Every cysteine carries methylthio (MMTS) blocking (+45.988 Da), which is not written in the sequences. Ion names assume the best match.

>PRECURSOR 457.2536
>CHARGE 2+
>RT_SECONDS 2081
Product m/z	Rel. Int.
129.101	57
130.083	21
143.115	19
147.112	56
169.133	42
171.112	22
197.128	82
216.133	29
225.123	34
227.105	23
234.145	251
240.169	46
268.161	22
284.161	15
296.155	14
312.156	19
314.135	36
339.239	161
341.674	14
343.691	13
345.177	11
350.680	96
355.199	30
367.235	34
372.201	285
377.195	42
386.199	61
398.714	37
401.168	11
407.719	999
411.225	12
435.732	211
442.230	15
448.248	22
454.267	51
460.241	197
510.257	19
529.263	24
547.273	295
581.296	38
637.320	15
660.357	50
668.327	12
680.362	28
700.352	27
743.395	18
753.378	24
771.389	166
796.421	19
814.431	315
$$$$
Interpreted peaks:
m/z 129.101: y1-H2O+
m/z 143.115: a2+
m/z 147.112: y1+
m/z 169.133: int T(-18.01)L-CO
m/z 171.112: b2+
m/z 197.128: int T(-18.01)L
m/z 216.133: y2-H2O+
m/z 227.105: int PE
m/z 234.145: y2+
m/z 284.161: int T(-18.01)LS
m/z 314.135: int SPE
m/z 339.239: a4+
m/z 345.177: y3-H2O+
m/z 355.199: int AT(-18.01)LS
m/z 367.235: b4+
m/z 372.201: y7++
m/z 398.714: y8-H2O++
m/z 401.168: int SPES
m/z 407.719: y8++
m/z 442.230: y4-H2O+
m/z 448.248: precursor-H2O++
m/z 454.267: b5+
m/z 460.241: y4+
m/z 529.263: y5-H2O+
m/z 547.273: y5+
m/z 660.357: y6+
m/z 680.362: b7+
m/z 743.395: y7+
m/z 796.421: y8-H2O+
m/z 814.431: y8+
First choice: VAT(-18.01)LSPESK (90%)
Elemental formula: C40H68N10O14 | Precursor error: +1.1 ppm | Matched intensity: 78% | Bonds covered: 7 of 8 | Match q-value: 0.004 | Protein's organism: Heligmosomoides polygyrus | Precursor neutral mass: 912.493 Da | Residues the ladder does not order: P6-E7

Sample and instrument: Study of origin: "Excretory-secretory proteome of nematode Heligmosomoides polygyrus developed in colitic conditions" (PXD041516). The sample was sourced from Heligmosomoides polygyrus bakeri. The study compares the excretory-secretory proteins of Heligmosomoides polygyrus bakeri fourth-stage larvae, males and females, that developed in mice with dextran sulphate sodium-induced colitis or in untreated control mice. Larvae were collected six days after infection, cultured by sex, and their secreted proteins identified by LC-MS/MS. Sample conditions: material: excretory-secretory products; time: L4 stage (6 days post infection). Protein digestion was performed with trypsin. Instrument used: LTQ Orbitrap Elite.